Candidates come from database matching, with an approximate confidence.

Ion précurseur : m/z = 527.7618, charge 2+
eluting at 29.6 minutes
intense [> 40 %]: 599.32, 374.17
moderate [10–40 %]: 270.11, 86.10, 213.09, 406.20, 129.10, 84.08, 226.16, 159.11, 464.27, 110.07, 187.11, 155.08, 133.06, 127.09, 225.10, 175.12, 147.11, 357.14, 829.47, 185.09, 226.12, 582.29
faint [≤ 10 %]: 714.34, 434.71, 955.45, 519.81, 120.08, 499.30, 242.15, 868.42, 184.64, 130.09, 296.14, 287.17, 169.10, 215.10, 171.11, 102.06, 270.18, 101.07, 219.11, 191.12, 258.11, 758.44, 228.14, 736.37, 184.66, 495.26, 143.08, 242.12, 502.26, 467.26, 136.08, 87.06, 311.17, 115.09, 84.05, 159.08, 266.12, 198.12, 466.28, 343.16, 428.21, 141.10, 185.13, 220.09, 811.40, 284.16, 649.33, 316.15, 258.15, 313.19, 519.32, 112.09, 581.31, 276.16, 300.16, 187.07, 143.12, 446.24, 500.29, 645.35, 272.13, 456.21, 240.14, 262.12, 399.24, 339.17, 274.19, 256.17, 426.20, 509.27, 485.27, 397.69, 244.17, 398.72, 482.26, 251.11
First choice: VSGPDPKPGSN
Chance of being right: 0.99
Could also be: n/a
Modified residues: none
Molecular formula: C44H71N13O17
Calculated monoisotopic mass: 1053.5091 Da
Precursor error: -0.0 ppm
Explained intensity: 44%
Cleavages seen: 9 of 10
Species: Homo sapiens
Explained peaks:
* 133.06 = y(1)
* 220.09 = y(2)
* 374.17 = y(4)
* 502.26 = y(5)
* 599.32 = y(6)
* 300.16 = y(6)^2
* 714.34 = y(7)
* 811.40 = y(8)
* 406.20 = y(8)^2
* 868.42 = y(9)
* 434.71 = y(9)^2
* 955.45 = y(10)
* 187.11 = b(2)
* 456.21 = b(5)
* 357.14 = y(4)-17
* 581.31 = y(6)-18
* 582.29 = y(6)-17
* 397.69 = y(8)-17^2
* 426.20 = y(9)-17^2
* 169.10 = b(2)-18
* 226.12 = b(3)-18
* 159.11 = a(2)
* 428.21 = a(5)
* 242.12 = SGP internal
* 270.11 = GPD internal
* 467.26 = PKPGS internal
* 84.08 = immonium K-17
* 87.06 = immonium N

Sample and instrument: The sample is from Homo sapiens. Experimental condition: material: high-grade serous ovarian tumour tissue; clinical group: high-grade serous ovarian cancer. Which fragmentation method? HCD.